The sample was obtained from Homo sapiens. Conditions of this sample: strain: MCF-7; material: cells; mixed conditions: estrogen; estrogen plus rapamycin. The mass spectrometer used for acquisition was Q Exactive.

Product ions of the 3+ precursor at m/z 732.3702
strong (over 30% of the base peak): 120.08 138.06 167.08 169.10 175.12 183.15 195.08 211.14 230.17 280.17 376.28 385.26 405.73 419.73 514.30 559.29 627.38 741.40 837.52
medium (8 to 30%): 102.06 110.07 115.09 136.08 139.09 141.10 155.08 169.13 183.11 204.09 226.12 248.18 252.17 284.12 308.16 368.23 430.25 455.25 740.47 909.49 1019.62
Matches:
1. [TMT6plex]-AEELS[Phospho]PAALS[Phospho]PLLEPIR (almost certain)
Elemental formula: C89[13C]4H158N21[15N]O34P2 | Backbone bonds with an ion: 8 of 16 | Protein match: Rho guanine nucleotide exchange factor 35 (ARHGEF35, A5YM69) | Protein positions: 441-457 | Residues whose order the peaks leave open: A1-E2, L4-S10, P15-I16
Peaks accounted for:
y1 175.12
y3 385.26
y4 514.30
y5 627.38
y6 740.47
y7 837.52
b2 430.25
b3 559.29
y3-NH3 368.23
y9-H3PO4 1019.62
b5-H3PO4 741.40
b7-H3PO4 909.49
imm(E) 102.06
intact tag 230.17